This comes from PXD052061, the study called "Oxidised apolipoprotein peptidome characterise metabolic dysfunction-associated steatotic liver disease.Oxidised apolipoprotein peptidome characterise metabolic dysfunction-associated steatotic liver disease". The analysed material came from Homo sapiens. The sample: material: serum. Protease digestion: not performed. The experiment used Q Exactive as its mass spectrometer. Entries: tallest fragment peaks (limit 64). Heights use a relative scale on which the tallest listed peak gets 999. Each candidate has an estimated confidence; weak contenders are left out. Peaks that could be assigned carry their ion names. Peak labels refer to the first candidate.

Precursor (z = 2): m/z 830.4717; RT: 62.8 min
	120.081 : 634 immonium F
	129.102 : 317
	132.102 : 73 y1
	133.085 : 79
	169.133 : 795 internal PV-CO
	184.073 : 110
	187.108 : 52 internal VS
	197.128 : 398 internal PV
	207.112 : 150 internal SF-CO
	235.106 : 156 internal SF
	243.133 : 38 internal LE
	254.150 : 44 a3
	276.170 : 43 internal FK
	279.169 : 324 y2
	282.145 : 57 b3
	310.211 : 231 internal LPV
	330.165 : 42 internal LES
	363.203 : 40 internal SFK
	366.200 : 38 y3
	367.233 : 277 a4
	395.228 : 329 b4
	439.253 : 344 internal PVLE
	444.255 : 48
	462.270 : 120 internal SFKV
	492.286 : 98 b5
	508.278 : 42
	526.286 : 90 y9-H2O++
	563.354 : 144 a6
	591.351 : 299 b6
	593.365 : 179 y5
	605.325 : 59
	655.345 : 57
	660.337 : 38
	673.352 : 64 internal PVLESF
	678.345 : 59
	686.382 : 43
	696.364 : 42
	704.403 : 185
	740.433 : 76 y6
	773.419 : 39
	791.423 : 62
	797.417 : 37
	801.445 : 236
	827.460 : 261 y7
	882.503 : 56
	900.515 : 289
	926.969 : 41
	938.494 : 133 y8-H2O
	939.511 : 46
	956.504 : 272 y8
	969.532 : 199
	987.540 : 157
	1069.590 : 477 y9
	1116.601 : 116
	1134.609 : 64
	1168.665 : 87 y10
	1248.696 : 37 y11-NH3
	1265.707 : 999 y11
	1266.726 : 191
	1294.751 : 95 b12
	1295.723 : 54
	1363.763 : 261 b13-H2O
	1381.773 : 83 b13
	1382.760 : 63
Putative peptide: (-17.03)-QGLLPVLESFKVSFL (confidence 0.99)
Formula: C81H126N16O21
Calculated monoisotopic mass: 1658.9283 Da
Precursor mass error: +0.3 ppm
Explained intensity: 74%
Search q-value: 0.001
Protein match: Apolipoprotein A-I (APOA1, P02647)
Position in protein: 240-254
Taxon: Homo sapiens
Order taken from the database: Q1-L3, K11-V12